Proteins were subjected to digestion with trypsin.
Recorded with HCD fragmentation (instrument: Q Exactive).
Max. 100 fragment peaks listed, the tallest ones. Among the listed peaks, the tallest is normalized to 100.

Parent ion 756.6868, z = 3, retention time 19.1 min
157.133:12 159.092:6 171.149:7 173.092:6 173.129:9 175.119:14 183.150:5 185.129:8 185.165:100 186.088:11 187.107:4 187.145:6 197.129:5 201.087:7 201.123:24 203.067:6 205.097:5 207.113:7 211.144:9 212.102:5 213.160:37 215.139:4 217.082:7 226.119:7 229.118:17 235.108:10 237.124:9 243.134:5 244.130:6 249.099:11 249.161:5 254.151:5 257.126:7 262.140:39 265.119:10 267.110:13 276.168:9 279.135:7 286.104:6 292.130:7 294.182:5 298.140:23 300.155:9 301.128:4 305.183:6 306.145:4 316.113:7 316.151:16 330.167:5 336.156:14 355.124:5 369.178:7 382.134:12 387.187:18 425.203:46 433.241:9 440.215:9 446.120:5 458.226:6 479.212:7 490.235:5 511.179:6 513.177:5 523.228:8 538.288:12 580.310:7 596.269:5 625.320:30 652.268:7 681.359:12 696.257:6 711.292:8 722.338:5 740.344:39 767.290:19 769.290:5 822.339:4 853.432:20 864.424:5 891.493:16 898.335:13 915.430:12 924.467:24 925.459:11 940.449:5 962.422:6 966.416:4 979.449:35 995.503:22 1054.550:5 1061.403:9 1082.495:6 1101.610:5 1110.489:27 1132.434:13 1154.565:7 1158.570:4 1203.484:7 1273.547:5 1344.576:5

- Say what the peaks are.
  157.133 -> internal-AI-CO, 173.092 -> internal-AE-CO, 173.129 -> internal-SL-CO, 185.129 -> internal-AI, 185.165 -> a2, 186.088 -> internal-AN, 201.087 -> internal-AE, 201.123 -> internal-SL, 203.067 -> internal-DS, 207.113 -> internal-YA-CO, 213.160 -> b2, 229.118 -> internal-ID, 235.108 -> internal-YA, 244.130 -> y2-H2O, 249.099 -> internal-EH-H2O, 257.126 -> internal-ANA, 262.140 -> y2, 267.110 -> internal-EH, 298.140 -> internal-IDS-H2O, 300.155 -> internal-AID, 306.145 -> internal-YAA, 316.151 -> internal-IDS, 382.134 -> internal-HED, 387.187 -> internal-AIDS, 425.203 -> y3, 479.212 -> internal-DSLY, 511.179 -> internal-EHED, 513.177 -> internal-HEDM, 538.288 -> y4, 580.310 -> b6-H2O, 625.320 -> y5, 722.338 -> y6-H2O, 740.344 -> y6, 853.432 -> y7, 864.424 -> b8, 924.467 -> y8, 962.422 -> b9-NH3, 979.449 -> b9, 995.503 -> y9, 1082.495 -> a10, 1110.489 -> b10, 1158.570 -> y10, 1273.547 -> b11

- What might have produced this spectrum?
  LVANAEHEDMYAAIDSLYDK - 0.99